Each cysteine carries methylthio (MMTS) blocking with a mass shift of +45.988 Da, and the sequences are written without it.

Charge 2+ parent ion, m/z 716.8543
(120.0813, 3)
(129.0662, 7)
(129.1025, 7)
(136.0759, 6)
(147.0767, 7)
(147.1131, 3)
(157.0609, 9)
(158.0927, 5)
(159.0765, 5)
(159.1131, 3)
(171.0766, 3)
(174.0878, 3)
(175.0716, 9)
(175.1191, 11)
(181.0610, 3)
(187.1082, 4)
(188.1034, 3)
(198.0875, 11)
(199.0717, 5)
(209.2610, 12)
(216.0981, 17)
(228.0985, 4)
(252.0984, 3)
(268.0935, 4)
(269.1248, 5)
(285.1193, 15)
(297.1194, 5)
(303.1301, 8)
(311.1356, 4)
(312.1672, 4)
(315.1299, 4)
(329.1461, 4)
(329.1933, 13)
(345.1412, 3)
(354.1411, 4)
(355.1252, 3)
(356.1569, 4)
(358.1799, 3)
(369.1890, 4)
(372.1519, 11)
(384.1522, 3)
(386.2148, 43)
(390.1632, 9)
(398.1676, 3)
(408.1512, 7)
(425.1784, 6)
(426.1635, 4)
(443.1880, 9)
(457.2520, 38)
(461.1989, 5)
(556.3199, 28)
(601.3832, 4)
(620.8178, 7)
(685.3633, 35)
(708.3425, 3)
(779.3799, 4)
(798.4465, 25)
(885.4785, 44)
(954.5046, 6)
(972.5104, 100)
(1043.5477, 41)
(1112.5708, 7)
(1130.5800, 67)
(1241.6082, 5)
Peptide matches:
#1 SSQSASSLEVAGPGR (confidence 99%)
Mods: none | Monoisotopic mass: 1431.6954 Da | Mass error: -0.9 ppm | Intensity explained: 82% | Cleavages seen: 12 of 14 | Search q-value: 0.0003 | Protein match: Breast cancer anti-estrogen resistance protein 1 (BCAR1, P56945) | Location: 437-451 | Organism: Homo sapiens | Neutral mass: 1431.694 Da | Stretches of unproven order: P13-G14
Assigned peaks: y10 972.5104, y12 1130.5800, y9 885.4785, y4 386.2148, y11 1043.5477, y5 457.2520, y7 685.3633, y6 556.3199, y8 798.4465, internal SQ 216.0981, b3-H2O 285.1193, y3 329.1933, y1 175.1191, b4-H2O 372.1519, internal SQ-H2O 198.0875, b2-H2O 157.0609, b2 175.0716, b4 390.1632, b5-H2O 443.1880, b3 303.1301, y13-H2O 2+ 620.8178, a2 147.0767, y12-H2O 1112.5708, internal AG 129.0662, y10-H2O 954.5046, b5 461.1989, internal SA 159.0765, y1-NH3 158.0927, y13-NH3 1241.6082, y4-NH3 369.1890, y3-NH3 312.1672, precursor-NH3 2+ 708.3425, internal SQ-CO 188.1034

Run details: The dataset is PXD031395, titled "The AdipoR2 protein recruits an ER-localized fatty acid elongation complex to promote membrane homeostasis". Organisms in this study: Caenorhabditis elegans and Homo sapiens. Sample details: strain: HEK293; material: cells; genotype: HA::AdipoR2 stable expression; extract: anti-HA immunoprecipitate; method: Q Exactive HF, HCD. Proteolysis was carried out with trypsin. Note that fragmentation was by HCD.